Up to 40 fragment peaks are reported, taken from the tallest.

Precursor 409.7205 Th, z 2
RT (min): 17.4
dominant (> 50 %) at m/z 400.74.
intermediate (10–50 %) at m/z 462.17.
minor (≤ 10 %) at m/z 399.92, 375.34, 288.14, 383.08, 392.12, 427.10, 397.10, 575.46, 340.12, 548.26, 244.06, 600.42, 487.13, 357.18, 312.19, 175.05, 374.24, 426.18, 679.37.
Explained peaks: [(175.05, "y1 +R"), (288.14, "y2 +L"), (375.34, "y3 +S"), (462.17, "y4 +S"), (575.46, "y5 +I"), (244.06, "b2 +QD"), (340.12, "b3-NH3"), (426.18, "b4-H2O"), (427.10, "b4-NH3"), (400.74, "parent-H2O 2+")]
Leading candidate: QDISSLR [99%]
Modifications: none
Chemical formula: C33H59N11O13
Calculated monoisotopic mass: 817.4294 Da
Error: -3.6 ppm
Matched intensity: 82%
Precursor neutral mass: 817.426 Da
Order taken from the database: Q1-D2

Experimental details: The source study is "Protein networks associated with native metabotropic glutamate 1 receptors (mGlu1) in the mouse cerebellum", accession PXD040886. Sample: Mus musculus. Cerebellar P2 fractions solubilized in deoxycholate/NP-40/SDS, immunoprecipitated with anti-mGlu1α antibodies on Protein-A Dynabeads, short SDS-PAGE, in-gel trypsin digestion; nano-LC C18, LTQ Orbitrap XL, data-dependent top-10 CID, Sequest search. Protease: trypsin. Fragmentation by CID. MS2 resolution: low (0.5 m/z tolerance).